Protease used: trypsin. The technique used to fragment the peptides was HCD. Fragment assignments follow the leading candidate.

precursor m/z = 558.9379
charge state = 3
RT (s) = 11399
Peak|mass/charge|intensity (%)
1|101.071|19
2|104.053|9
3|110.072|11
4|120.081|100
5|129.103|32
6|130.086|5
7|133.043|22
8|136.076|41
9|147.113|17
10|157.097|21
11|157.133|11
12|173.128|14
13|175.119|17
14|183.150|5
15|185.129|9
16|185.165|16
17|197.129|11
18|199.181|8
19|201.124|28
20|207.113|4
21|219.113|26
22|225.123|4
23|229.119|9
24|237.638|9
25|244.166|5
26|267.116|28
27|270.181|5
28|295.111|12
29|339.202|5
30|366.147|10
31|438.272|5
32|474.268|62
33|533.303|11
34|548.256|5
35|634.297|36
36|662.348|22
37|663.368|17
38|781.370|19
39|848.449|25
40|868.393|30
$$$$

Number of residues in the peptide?
14 amino acid residues.

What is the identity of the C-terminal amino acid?
Arginine, symbol R.

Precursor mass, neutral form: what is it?
1673.792 Da. Working: subtract the proton mass 1.00728 from the m/z, then multiply by 3.

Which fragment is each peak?
175.119 (y1), 474.268 (y4), 237.638 (y4++), 634.297 (y5), 781.370 (y6), 868.393 (y7), 295.111 (b2), 366.147 (b3), 548.256 (b5-H2O), 267.116 (a2), 157.133 (int AL-CO), 173.128 (int LS-CO), 185.129 (int AL), 201.124 (int LS), 101.071 (immonium Q), 104.053 (immonium M), 120.081 (immonium F), 133.043 (immonium C(cam)), 136.076 (immonium Y)

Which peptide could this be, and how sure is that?
YMALSLQSFC[+57.0215]PTTR, 0.99

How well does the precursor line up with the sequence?
The calculated value is m/z 558.9375, and the resulting error is +0.8 ppm.

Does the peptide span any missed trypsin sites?
No missed sites.

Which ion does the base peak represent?
Peak m/z 120.081 -> immonium F: the immonium ion of phenylalanine.